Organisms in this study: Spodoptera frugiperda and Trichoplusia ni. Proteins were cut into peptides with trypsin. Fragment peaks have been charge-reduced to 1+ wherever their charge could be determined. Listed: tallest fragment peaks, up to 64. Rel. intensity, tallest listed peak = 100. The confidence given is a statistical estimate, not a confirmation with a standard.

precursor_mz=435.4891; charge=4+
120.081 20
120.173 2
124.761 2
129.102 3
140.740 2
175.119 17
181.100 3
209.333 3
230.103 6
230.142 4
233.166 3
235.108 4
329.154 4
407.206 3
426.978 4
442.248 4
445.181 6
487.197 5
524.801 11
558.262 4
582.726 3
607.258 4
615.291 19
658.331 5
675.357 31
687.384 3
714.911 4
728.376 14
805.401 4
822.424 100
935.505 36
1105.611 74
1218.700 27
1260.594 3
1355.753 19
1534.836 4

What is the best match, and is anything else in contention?
NPTAHLGLIFSEAGRR
ID confidence: 99%
Runners-up: -

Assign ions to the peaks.
mz,ion
120.081,Imm-F
175.119,y(1)
230.142,y(4)(2+)
235.108,internal FS
407.206,internal PTAH
442.248,y(4)-17
524.801,y(9)(2+)
658.331,y(6)-17
675.357,y(6)
805.401,y(7)-17
822.424,y(7)
935.505,y(8)
1105.611,y(10)
1218.700,y(11)
1355.753,y(12)

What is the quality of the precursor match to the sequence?
Error in ppm: -0.1 (calculated m/z 435.4891).